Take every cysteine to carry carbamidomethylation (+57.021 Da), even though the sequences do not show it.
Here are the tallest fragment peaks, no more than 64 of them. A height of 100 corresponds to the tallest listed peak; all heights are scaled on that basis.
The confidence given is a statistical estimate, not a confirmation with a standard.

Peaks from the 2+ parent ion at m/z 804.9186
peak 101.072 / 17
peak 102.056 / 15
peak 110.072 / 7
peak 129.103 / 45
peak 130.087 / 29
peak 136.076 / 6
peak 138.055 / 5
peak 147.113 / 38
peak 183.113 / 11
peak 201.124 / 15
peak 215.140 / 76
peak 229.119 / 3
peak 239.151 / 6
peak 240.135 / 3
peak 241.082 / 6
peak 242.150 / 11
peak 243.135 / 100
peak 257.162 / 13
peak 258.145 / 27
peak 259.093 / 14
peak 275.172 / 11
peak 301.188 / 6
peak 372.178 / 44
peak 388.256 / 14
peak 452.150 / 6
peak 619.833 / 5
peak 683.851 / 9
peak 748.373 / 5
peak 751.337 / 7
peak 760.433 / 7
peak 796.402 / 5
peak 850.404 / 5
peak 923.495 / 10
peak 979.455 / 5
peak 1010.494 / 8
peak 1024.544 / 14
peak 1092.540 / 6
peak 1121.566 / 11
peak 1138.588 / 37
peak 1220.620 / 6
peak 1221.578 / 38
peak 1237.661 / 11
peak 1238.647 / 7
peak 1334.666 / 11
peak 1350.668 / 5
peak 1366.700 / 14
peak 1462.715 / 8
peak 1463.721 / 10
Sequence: LEEVNTYRTDLQK - 0.99
Elemental formula: C69H113N19O25
Intensity explained: 88%
Bond coverage: 10 of 12
Protein match: Apolipoprotein A-IV (APOA4, F6RZ27)
Species: Equus caballus
Order not fixed by the main ion series: R8-D10
Matched peaks: 243.14 b2, 215.14 a2, 129.10 y1-H2O, 372.18 b3, 1221.58 b10, 147.11 y1, 1138.59 y9, 130.09 y1-NH3, 258.15 y2-NH3, 101.07 immonium Q, 102.06 immonium E, 201.12 internal EV-CO, 1366.70 y11, 259.09 internal EE, 1024.54 y8, 388.26 y3, 257.16 y2-H2O, 1237.66 y10, 242.15 internal LQ, 1121.57 y9-NH3, 1334.67 b11, 275.17 y2, 1463.72 b12 13C, 923.50 y7, 683.85 y11++, 1462.72 b12, 760.43 y6, 136.08 immonium Y, 1220.62 y10-NH3, 241.08 internal EE-H2O, 748.37 y12++, 796.40 precursor-NH3++, 229.12 internal EV

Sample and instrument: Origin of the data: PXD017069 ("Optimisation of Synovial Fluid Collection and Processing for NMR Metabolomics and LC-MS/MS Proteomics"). The sample is from Equus caballus. Conditions of this sample: material: synovial fluid; digestion: Lys-C then trypsin. Digestion: trypsin. The experiment used Q Exactive as its mass spectrometer.